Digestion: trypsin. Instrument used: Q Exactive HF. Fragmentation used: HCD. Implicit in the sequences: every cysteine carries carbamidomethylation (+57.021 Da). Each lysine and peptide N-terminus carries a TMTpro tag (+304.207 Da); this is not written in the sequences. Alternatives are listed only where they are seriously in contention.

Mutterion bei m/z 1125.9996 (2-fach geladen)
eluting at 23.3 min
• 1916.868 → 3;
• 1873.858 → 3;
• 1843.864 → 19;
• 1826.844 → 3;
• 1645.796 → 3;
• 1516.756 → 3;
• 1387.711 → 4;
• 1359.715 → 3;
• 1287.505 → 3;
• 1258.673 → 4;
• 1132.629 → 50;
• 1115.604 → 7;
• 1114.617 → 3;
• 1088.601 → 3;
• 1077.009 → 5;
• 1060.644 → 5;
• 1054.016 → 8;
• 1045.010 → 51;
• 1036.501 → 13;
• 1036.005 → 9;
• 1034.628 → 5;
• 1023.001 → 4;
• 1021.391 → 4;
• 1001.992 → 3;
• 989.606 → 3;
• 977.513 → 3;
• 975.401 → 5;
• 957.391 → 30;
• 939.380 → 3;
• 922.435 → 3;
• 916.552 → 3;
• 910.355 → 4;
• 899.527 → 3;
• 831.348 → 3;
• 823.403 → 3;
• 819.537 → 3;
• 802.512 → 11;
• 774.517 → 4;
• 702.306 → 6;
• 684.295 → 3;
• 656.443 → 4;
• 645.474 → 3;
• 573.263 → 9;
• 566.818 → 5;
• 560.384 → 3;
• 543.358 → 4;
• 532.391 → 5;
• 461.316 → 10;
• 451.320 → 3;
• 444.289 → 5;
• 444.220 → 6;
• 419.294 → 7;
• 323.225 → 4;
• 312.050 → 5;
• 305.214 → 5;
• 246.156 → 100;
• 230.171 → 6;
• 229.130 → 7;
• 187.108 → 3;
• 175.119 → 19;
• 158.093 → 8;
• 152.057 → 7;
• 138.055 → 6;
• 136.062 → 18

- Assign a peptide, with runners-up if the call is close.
  1) RVIENTDGS(+79.97)EEEM(+15.99)DAR (prob. 0.99)

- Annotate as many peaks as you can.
  246.16 [y2] | 1132.63 [b7] | 175.12 [y1] | 802.51 [b4] | 461.32 [b1] | 573.26 [y5-CH4SO] | 158.09 [y1-NH3] | 229.13 [y2-NH3] | 1115.60 [b7-NH3] | 444.22 [y4-CH4SO] | 702.31 [y6-CH4SO] | 1077.01 [prec-H3PO4^2] | 305.21 [intact tag] | 532.39 [a2] | 774.52 [a4] | 543.36 [b2-NH3] | 1021.39 [y9-H3PO4] | 1258.67 [b9-H3PO4] | 656.44 [b3-NH3] | 1387.71 [b10-H3PO4] | 1114.62 [b7-H2O] | 831.35 [y7-CH4SO] | 916.55 [b5] | 560.38 [b2] | 1645.80 [b12-H3PO4] | 1516.76 [b11-H3PO4] | 823.40 [b12-H3PO4^2] | 645.47 [a3] | 899.53 [b5-NH3]

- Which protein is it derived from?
  Myosin-11 (Myh11, O08638), residues 1946 to 1961.

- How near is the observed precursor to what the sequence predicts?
  Computed m/z 1125.9971, giving +2.2 ppm error.